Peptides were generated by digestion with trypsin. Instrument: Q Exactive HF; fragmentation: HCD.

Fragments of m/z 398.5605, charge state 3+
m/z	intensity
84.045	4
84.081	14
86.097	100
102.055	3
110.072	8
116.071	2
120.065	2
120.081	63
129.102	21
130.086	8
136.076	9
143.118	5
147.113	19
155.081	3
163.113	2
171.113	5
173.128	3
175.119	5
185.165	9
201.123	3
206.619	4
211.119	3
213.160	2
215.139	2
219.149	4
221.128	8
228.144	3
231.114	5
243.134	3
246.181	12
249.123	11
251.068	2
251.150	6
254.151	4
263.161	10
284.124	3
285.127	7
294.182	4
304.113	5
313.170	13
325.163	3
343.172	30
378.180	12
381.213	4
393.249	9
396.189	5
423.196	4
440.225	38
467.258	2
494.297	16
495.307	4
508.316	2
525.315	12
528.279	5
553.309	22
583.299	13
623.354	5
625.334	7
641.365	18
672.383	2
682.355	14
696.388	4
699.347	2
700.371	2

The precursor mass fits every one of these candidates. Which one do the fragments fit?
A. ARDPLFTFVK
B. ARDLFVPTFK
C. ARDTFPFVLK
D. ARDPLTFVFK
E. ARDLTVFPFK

Answer A: ARDPLFTFVK. How many b and y ions does each candidate match? 10 for A, 4 for B, 3 for C, 8 for D and 4 for E.

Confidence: 99%
Fragment annotation:
y(1): 147.11
y(2): 246.18
y(3): 393.25
y(4): 494.30
y(5): 641.37
b(2): 228.14
b(3): 343.17
b(4): 440.23
b(5): 553.31
b(6): 700.37
y(1)-H2O: 129.10
y(1)-NH3: 130.09
y(5)-H2O: 623.35
b(2)-NH3: 211.12
b(3)-H2O: 325.16
b(4)-NH3: 423.20
a(5): 525.32
a(6): 672.38
int. FT-CO: 221.13
int. FT-H2O: 231.11
int. FT: 249.12
int. FTF-H2O: 378.18
int. FTF: 396.19
imm(K-NH3): 84.08
imm(L/I): 86.10
imm(F): 120.08